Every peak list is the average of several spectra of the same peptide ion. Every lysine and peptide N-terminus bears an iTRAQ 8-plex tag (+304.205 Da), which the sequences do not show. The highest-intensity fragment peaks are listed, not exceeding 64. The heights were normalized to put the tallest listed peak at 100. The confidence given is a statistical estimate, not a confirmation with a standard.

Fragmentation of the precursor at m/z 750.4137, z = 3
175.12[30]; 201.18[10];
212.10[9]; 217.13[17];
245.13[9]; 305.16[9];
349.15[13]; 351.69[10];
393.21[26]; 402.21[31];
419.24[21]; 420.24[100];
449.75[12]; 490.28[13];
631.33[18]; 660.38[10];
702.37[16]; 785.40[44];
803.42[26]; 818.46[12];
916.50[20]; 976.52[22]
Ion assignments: {"175.12": "y1", "419.24": "y3", "490.28": "y4", "660.38": "y6", "818.46": "y8", "976.52": "y10", "420.24": "b1", "631.33": "b3", "702.37": "b4", "803.42": "b5", "916.50": "b6", "305.16": "y2-NH3", "402.21": "y3-NH3", "785.40": "b5-H2O", "212.10": "internal PN", "217.13": "internal IM-CO", "245.13": "internal IM"}
Candidate: DPNATIIMLGTGTGIAPFR
Confidence: secure, 99%
Calculated mass: 2248.2192 Da | Bonds covered: 11 of 18 | Protein: Ferredoxin--NADP reductase, leaf isozyme 1, chloroplastic (LFNR1, Q9FKW6) | Position in protein: 206-224

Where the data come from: The sample under study is from Arabidopsis thaliana. The peptide ions were fragmented by HCD.